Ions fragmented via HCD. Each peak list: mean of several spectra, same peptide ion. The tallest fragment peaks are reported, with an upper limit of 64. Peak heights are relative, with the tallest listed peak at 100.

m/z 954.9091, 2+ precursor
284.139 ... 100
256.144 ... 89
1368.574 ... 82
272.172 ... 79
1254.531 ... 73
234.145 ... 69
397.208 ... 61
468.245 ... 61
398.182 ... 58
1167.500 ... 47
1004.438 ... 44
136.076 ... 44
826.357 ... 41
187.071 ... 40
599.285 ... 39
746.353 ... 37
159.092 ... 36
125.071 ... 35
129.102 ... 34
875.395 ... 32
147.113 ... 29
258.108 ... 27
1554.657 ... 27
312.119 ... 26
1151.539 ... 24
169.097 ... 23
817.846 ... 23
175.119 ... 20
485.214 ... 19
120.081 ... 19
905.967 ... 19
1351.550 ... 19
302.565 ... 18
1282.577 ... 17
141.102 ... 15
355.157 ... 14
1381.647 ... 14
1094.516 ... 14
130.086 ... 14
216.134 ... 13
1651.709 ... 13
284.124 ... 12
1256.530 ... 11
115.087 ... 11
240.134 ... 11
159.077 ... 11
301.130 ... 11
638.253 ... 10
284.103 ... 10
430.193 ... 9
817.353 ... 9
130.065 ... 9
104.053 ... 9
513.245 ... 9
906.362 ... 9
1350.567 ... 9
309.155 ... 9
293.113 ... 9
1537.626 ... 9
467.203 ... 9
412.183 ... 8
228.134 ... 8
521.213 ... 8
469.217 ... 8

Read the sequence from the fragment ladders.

The 2+ precursor ion, m/z 954.9091, has neutral mass 1907.804 Da.

y ladder (C-terminus first), start = water + proton (19.018):
y1 147.113: +128.095 = K
y2 234.145: +87.032 = S
y3 397.208: +163.063 = Y
y4 468.245: +71.037 = A
y5 599.285: +131.040 = M
y6 746.353: +147.068 = F
y7 875.395: +129.042 = E
y8 1004.438: +129.043 = E
y9 1167.500: +163.062 = Y
y10 1254.531: +87.031 = S
y11 1368.574: +114.043 = N
y12 1554.657: +186.083 = W
y13 1651.709: +97.052 = P
Gap from the last y ion to MH+: 257.10 = a gap (could be A + W, or E + Q, in either order)

b series | from N-terminus | start H+ (1.007):
b 187.071: +186.064 = a gap (could be W, or A + D, or E + G, in either order)
b 258.108: +71.037 = A
b 355.157: +97.049 = P

Partial sequence: <gap 186.064>APWNSYEEFMAYSK.

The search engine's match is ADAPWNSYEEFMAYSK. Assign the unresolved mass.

186.064: AD, 186.064 by calculation
Calculated mass 1907.804 Da; observed 1907.804 Da.

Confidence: high
Assignments:
y1	147.113
y2	234.145
y3	397.208
y4	468.245
y5	599.285
y6	746.353
y7	875.395
y8	1004.438
y9	1167.500
y10	1254.531
y11	1368.574
y12	1554.657
y13	1651.709
y13++	826.357
b2	187.071
b3	258.108
b4	355.157
y1-H2O	129.102
y1-NH3	130.086
y2-H2O	216.134
y11-H2O	1350.567
y11-NH3	1351.550
y12-NH3	1537.626
y13-H2O++	817.353
y13-NH3++	817.846
b6-NH3	638.253
a2	159.077
int AP-CO	141.102
int AP	169.097
int PW-CO	256.144
int DAP	284.124
int PW	284.139
int YE	293.113
int WN	301.130
int PWN	398.182
int APWN	469.217
int PWNS	485.214
imm M	104.053
imm F	120.081
imm Y	136.076
imm W	159.092